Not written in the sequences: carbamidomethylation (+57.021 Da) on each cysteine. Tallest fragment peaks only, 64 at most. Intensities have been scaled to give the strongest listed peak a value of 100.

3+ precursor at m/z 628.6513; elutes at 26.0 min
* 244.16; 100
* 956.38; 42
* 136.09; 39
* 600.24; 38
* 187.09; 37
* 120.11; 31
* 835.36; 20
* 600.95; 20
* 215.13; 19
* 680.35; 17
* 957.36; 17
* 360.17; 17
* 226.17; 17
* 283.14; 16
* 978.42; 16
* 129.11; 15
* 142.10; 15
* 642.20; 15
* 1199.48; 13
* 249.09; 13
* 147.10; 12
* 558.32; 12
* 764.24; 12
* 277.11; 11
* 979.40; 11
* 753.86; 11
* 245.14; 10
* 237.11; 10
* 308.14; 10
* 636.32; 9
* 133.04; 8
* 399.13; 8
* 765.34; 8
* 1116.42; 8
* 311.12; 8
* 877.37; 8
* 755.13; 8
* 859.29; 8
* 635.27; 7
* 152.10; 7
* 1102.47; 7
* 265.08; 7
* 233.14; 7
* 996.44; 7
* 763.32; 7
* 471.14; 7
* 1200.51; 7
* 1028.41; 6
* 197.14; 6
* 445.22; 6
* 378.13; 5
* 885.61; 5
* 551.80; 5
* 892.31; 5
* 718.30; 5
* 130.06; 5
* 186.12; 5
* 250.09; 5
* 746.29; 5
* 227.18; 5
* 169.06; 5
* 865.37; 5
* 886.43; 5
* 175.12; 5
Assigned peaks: 147.10 (y1 +K); 244.16 (y2 +P); 642.20 (y6); 892.31 (y8 +HL); 1102.47 (y10 +PL); 551.80 (y10++); 1199.48 (y11 +P); 600.24 (y11++); 680.35 (y12++ +C); 753.86 (y13++ +F); 835.36 (y14++ +Y); 215.13 (b2 +LT); 763.32 (b13++); 129.11 (y1-H2O); 226.17 (y2-H2O); 399.13 (y4-NH3); 197.14 (b2-H2O); 360.17 (b3-H2O); 764.24 (b6-H2O); 187.09 (a2); 120.11 (imm. F); 136.09 (imm. Y); 1200.51 (y11 M+1)
Likeliest peptide: LTYFCPPLHLPEGDPK [very strong, 99%]
Mods: only the fixed ones; Theoretical neutral mass: 1882.9288 Da; Precursor error: +1.8 ppm; Backbone bonds with an ion: 10 of 15; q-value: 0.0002; Neutral mass: 1882.932 Da; Order taken from the database: L1-T2, P7-L8, H9-L10, P11-G13

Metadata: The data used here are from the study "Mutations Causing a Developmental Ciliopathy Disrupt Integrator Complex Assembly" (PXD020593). Organisms in this study: Drosophila melanogaster and Homo sapiens. For digestion, trypsin was used. Data acquired on Orbitrap Fusion. Low-resolution MS/MS; allow 0.5 m/z on fragment masses.